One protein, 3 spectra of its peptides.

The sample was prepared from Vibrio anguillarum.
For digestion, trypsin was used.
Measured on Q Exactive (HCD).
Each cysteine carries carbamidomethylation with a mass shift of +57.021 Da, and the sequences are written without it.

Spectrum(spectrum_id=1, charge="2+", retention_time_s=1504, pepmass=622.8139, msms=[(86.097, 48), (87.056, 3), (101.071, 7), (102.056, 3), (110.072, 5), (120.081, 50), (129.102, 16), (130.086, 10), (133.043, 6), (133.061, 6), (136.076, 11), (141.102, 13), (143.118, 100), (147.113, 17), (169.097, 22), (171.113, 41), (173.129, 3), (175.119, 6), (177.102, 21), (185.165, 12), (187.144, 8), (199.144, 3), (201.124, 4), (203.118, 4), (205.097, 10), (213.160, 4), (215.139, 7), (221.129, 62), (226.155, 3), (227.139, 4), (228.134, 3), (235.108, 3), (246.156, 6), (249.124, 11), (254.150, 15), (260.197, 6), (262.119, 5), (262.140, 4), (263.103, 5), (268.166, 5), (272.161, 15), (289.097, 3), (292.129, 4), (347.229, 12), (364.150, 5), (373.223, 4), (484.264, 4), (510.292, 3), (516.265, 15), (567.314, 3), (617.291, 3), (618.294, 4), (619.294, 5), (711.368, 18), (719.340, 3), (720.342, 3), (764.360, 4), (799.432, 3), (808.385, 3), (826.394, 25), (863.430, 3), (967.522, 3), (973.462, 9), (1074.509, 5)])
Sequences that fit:
1) GITFDSGGYSLK	very strong, 99%
Assigned peaks: 86.097: imm(L/I); 120.081: imm(F); 129.102: y1-H2O; 130.086: y1-NH3; 136.076: imm(Y); 143.118: a2; 147.113: y1; 171.113: b2; 173.129: int(SL-CO); 187.144: int(IT-CO); 201.124: int(SL); 215.139: int(IT); 221.129: int(TF-CO); 235.108: int(FD-CO); 249.124: int(TF); 254.150: b3-H2O; 260.197: y2; 263.103: int(FD); 272.161: b3; 347.229: y3; 364.150: int(TFD); 510.292: y4; 567.314: y5; 711.368: y7; 808.385: y8-H2O; 826.394: y8; 973.462: y9; 1074.509: y10

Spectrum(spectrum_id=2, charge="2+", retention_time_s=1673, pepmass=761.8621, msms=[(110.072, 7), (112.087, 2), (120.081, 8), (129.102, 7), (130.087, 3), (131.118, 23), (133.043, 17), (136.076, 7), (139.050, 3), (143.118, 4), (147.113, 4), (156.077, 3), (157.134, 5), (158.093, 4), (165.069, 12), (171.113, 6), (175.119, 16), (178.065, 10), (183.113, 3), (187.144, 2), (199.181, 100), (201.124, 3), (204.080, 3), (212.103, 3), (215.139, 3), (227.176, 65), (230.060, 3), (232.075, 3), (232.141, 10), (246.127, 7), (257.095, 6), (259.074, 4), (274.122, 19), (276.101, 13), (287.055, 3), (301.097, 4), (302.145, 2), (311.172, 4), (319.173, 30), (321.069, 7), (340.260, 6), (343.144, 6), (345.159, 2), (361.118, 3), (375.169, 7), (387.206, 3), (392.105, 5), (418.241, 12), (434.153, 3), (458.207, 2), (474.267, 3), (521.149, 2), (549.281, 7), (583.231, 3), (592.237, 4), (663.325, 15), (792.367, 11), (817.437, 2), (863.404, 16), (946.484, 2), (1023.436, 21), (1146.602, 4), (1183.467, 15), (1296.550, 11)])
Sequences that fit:
1) LILCCAENMVSGR	very strong, 99%
Assigned peaks: 112.087: imm(R-NH3); 133.043: imm(C(cam)); 158.093: y1-NH3; 175.119: y1; 199.181: a2; 204.080: int(CA-CO); 227.176: b2; 232.075: int(CA); 232.141: y2; 246.127: int(LC-CO); 274.122: int(LC); 302.145: y3-NH3; 319.173: y3; 321.069: int(CC); 340.260: b3; 345.159: int(NMV); 361.118: int(CAE); 375.169: int(MVSG); 387.206: int(ILC); 392.105: int(CCA); 418.241: y4; 434.153: int(LCC); 521.149: int(CCAE); 549.281: y5; 583.231: y10-H2O++; 592.237: y10++; 663.325: y6; 792.367: y7; 863.404: y8; 1023.436: y9; 1183.467: y10; 1296.550: y11

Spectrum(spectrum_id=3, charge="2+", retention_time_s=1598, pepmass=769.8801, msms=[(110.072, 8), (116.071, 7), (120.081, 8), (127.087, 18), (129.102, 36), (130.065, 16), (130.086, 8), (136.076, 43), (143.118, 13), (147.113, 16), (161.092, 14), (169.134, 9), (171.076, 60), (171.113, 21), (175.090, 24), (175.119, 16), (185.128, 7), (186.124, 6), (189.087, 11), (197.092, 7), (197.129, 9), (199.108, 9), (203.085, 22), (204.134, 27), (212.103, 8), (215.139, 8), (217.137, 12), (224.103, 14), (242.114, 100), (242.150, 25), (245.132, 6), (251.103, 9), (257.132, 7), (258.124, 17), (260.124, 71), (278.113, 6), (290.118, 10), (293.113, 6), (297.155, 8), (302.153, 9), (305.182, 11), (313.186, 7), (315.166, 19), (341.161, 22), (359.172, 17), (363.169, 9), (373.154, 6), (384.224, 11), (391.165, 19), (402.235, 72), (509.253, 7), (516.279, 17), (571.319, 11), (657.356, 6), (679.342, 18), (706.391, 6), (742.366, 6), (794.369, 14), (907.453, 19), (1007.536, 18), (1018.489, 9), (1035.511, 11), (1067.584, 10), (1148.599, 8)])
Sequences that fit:
1) TSAMLQLDYNPTGK	very strong, 99%
Assigned peaks: 129.102: y1-H2O; 130.086: y1-NH3; 136.076: imm(Y); 147.113: y1; 161.092: a2; 171.076: b2-H2O; 171.113: int(PT-CO); 175.090: int(AM-CO); 186.124: y2-H2O; 189.087: b2; 199.108: int(PT); 203.085: int(AM); 204.134: y2; 212.103: int(NP); 217.137: int(ML-CO); 242.114: b3-H2O; 242.150: int(LQ); 245.132: int(ML); 260.124: b3; 278.113: int(YN); 290.118: int(SAM); 305.182: y3; 363.169: a4; 373.154: b4-H2O; 384.224: y4-H2O; 391.165: b4; 402.235: y4; 509.253: y9-H2O++; 516.279: y5; 679.342: y6; 794.369: y7; 907.453: y8; 1018.489: y9-NH3; 1035.511: y9; 1148.599: y10

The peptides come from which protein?
Aminopeptidase PepB (pepB, A0ABR9Z6D6).

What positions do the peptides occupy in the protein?
TSAMLQLDYNPTGK (171-184), GITFDSGGYSLK (197-208), LILCCAENMVSGR (244-256).

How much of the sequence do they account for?
That is 39 of 431 residues, so 9%.